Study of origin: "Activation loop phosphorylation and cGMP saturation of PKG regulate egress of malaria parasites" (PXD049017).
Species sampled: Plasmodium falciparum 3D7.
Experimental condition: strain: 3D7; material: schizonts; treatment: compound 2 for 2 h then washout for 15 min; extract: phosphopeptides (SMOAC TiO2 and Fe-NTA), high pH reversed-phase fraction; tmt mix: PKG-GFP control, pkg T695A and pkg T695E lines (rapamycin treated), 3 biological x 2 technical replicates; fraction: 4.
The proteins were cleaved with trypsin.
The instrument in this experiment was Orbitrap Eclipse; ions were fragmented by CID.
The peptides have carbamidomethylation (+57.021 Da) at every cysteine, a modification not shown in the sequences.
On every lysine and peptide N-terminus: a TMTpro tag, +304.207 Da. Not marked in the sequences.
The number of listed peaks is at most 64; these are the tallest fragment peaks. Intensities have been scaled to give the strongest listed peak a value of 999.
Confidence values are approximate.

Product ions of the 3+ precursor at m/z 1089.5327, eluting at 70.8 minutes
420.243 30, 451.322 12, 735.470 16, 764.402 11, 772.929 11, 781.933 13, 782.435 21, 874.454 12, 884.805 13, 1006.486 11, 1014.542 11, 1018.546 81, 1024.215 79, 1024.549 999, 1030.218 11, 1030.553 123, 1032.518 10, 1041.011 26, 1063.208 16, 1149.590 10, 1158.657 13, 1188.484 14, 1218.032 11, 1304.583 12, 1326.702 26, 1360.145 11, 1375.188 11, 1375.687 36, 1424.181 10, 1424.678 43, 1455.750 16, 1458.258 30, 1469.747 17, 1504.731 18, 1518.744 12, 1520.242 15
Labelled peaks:
y1 +K: 451.322
y7^2+: 781.933
y16^2+: 1360.145
y18^2+ +GA: 1424.181
b1 +D: 420.243
b8: 1158.657
y7-H2O^2+: 772.929
y18-H3PO4^2+: 1375.188
y7^2+ 13C: 782.435
Proposed peptide: DGAIINNRPS[Phospho]S[Phospho]DEEYKEEK
ID confidence: likely, 80%
Other possibilities: something unlisted (unlikely, 20%)